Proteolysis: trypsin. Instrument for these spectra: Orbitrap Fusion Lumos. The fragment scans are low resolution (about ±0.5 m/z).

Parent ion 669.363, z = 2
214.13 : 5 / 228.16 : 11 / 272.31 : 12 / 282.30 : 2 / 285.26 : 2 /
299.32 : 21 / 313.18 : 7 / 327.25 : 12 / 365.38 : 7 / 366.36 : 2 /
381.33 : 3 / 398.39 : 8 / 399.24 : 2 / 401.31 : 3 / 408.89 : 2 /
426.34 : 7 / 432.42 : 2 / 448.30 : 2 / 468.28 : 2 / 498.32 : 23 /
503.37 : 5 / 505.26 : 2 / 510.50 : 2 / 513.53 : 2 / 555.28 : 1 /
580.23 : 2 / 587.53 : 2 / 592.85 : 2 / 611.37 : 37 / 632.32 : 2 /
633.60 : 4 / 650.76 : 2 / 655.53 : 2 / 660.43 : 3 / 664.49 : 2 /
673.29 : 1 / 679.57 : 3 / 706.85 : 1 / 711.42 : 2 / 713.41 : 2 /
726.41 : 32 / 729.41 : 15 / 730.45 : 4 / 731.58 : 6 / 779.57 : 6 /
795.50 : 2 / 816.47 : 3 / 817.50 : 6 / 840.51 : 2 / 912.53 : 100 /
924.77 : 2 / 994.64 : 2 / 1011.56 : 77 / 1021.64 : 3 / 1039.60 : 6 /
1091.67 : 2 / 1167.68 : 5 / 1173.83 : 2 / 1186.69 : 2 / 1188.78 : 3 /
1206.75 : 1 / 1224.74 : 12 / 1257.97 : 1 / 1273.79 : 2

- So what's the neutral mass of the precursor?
  It comes to 1336.711 Da, via (m/z − 1.00728) × 2.

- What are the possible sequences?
  LGGVVWDLPEPR
How sure: probable
Other candidates: none

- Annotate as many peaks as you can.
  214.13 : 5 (?) / 228.16 : 11 (b3) / 272.31 : 12 (y2) / 282.30 : 2 (?) / 285.26 : 2 (?) /
299.32 : 21 (a4) / 313.18 : 7 (?) / 327.25 : 12 (b4) / 365.38 : 7 (?) / 366.36 : 2 (?) /
381.33 : 3 (?) / 398.39 : 8 (a5) / 399.24 : 2 (?) / 401.31 : 3 (y3) / 408.89 : 2 (?) /
426.34 : 7 (b5) / 432.42 : 2 (?) / 448.30 : 2 (?) / 468.28 : 2 (?) / 498.32 : 23 (y4) /
503.37 : 5 (?) / 505.26 : 2 (?) / 510.50 : 2 (?) / 513.53 : 2 (?) / 555.28 : 1 (?) /
580.23 : 2 (?) / 587.53 : 2 (?) / 592.85 : 2 (?) / 611.37 : 37 (y5) / 632.32 : 2 (?) /
633.60 : 4 (?) / 650.76 : 2 (?) / 655.53 : 2 (?) / 660.43 : 3 (parent-H2O 2+) / 664.49 : 2 (?) /
673.29 : 1 (?) / 679.57 : 3 (?) / 706.85 : 1 (?) / 711.42 : 2 (?) / 713.41 : 2 (?) /
726.41 : 32 (y6) / 729.41 : 15 (?) / 730.45 : 4 (?) / 731.58 : 6 (?) / 779.57 : 6 (?) /
795.50 : 2 (?) / 816.47 : 3 (?) / 817.50 : 6 (?) / 840.51 : 2 (b8) / 912.53 : 100 (y7) /
924.77 : 2 (?) / 994.64 : 2 (y8-NH3) / 1011.56 : 77 (y8) / 1021.64 : 3 (?) / 1039.60 : 6 (?) /
1091.67 : 2 (?) / 1167.68 : 5 (y10) / 1173.83 : 2 (?) / 1186.69 : 2 (?) / 1188.78 : 3 (?) /
1206.75 : 1 (?) / 1224.74 : 12 (y11) / 1257.97 : 1 (?) / 1273.79 : 2 (?)